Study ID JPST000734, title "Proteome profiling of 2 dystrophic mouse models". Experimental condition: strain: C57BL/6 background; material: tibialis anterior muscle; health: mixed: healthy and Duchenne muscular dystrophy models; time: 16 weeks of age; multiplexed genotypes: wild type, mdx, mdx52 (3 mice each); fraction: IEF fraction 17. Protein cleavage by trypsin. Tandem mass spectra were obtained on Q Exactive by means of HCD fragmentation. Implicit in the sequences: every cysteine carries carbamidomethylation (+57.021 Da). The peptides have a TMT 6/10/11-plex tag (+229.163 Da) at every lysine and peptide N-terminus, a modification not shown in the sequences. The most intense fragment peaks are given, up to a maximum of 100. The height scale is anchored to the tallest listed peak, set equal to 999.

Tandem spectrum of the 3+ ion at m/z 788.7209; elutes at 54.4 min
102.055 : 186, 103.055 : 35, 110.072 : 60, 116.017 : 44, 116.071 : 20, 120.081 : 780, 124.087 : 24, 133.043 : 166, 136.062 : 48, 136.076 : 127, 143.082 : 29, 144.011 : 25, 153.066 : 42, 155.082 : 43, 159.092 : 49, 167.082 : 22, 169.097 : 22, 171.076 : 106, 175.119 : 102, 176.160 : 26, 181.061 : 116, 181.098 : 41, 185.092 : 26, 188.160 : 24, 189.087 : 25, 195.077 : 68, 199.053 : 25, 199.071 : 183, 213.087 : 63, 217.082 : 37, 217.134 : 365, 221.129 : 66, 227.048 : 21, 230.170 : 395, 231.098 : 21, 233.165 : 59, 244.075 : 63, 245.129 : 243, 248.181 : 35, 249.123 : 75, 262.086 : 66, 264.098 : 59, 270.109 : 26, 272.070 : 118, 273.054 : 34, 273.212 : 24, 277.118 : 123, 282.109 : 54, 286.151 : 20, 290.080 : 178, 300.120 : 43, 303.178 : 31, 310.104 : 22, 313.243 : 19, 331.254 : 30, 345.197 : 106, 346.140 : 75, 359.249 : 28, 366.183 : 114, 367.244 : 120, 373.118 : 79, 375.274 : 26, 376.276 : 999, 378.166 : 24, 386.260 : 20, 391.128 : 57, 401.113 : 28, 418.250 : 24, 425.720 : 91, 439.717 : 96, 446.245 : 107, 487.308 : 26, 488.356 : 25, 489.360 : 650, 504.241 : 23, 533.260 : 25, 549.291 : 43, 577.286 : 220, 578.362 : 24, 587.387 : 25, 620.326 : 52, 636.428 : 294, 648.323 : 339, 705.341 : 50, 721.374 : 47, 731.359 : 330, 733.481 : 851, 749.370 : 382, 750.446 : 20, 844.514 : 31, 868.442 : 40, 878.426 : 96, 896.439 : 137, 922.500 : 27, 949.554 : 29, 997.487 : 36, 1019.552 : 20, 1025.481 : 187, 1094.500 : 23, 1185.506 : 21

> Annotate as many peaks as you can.
- y1 +K, 376.276
- y2 +I, 489.360
- y3 +F, 636.428
- y4 +P, 733.481
- y4^2, 367.244
- y6 +SE, 949.554
- b1 +D, 345.197
- b2 +T, 446.245
- b3 +M, 577.286
- b4 +A, 648.323
- b5 +T, 749.370
- b6 +F, 896.439
- b7 +E, 1025.481
- b8 +C, 1185.506
- y1-17, 359.249
- y5-18, 844.514
- b5-18, 731.359
- b6-18, 878.426
- a2, 418.250
- a3, 549.291
- a4, 620.326
- a5, 721.374
- a6, 868.442
- a7, 997.487
- int(TS-18), 171.076
- int(TS), 189.087
- int(SE-18), 199.071
- int(ET-18), 213.087
- int(SE), 217.082
- int(PF-28), 217.134
- int(TF-28), 221.129
- int(ET), 231.098
- int(PF), 245.129
- int(TF), 249.123
- int(EC-28), 262.086
- int(EC-18), 272.070
- int(FE), 277.118
- int(EC), 290.080
- int(CET-18), 373.118
- int(TFE), 378.166
- int(CET), 391.128
- imm E, 102.055
- imm F, 120.081
- imm C(cam), 133.043
- intact tag, 230.170

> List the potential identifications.
1. DTMATFECETSEPFIK | 0.99

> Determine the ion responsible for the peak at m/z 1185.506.
The m/z 1185.506 peak is b8, meaning the first 8 residues (DTMATFEC), charge 1+.

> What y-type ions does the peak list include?
y1, y2, y3, y4 and y6.

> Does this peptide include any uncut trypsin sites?
No site was missed.

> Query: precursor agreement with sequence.
The m/z should be 788.7216 in theory, so the error is -0.9 ppm.